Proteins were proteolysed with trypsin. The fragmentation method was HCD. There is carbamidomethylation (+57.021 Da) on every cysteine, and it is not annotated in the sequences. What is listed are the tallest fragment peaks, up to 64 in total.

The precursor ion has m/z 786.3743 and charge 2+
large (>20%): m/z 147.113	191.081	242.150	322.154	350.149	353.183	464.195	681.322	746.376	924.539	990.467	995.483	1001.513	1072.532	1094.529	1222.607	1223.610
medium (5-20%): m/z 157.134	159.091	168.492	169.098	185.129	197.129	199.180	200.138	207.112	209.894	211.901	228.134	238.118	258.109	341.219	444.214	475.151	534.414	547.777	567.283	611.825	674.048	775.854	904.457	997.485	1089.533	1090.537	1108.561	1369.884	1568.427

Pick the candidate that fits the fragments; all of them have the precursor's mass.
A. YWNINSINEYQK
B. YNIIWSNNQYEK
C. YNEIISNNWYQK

A
Series b and y, matched ions: 8 for A, 3 for B and 1 for C.

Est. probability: 90%
Assignments: 147.113: y1 | 159.091: imm. W | 322.154: a2 | 350.149: b2 | 464.195: b3 | 567.283: y4 | 681.322: y5 | 995.483: y8 | 1090.537: y9-H2O | 1108.561: y9 | 1222.607: y10